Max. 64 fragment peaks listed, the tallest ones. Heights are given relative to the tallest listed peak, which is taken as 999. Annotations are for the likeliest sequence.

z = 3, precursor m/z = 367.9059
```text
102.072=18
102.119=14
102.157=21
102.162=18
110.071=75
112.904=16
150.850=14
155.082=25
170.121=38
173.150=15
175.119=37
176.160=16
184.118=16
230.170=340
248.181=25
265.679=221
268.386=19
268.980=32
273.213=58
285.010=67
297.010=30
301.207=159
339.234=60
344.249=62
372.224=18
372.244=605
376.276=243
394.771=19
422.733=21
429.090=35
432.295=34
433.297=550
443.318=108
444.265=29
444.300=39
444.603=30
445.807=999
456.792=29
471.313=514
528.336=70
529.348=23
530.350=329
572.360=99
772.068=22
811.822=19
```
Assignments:
| m/z | ion |
|---|---|
| 376.28 | y1 +K[TMT6plex] |
| 433.30 | y2 +G |
| 530.35 | y3 +P |
| 265.68 | y3++ |
| 301.21 | b1 +[TMT6plex]-A |
| 372.24 | b2 +A |
| 471.31 | b3 +V |
| 572.36 | b4 +T |
| 273.21 | a1 |
| 344.25 | a2 |
| 443.32 | a3 |
| 155.08 | internal PG |
| 230.17 | cleaved tag |
Best candidate: [TMT6plex]-AAVTPGK[TMT6plex]
How sure: 0.98
Lower-ranked matches: none close
Modifications: a TMT 6/10/11-plex tag on the N-terminus and a TMT 6/10/11-plex tag on K7
Molecular formula: C44[13C]8H90N10[15N]2O13
Calculated mass: 1100.6959 Da
Precursor error: -0.1 ppm
Intensity explained: 63%
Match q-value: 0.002
Source protein: Nucleolin (Ncl, P13383)
Residues: 81-87
Neutral mass: 1100.696 Da

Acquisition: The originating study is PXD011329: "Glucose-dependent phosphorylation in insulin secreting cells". The sample comes from Rattus norvegicus. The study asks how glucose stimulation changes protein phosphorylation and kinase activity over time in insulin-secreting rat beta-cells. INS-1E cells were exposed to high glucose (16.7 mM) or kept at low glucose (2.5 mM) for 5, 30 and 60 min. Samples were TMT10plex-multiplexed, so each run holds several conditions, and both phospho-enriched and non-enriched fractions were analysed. Experimental condition: strain: INS-1E; material: cell lysate; medium: Krebs-Ringer bicarbonate HEPES buffer; multiplexed conditions: high glucose 16.7 mM and low glucose 2.5 mM at 5, 30 and 60 min. Protein digestion was performed with trypsin. MS used: LTQ Orbitrap Elite.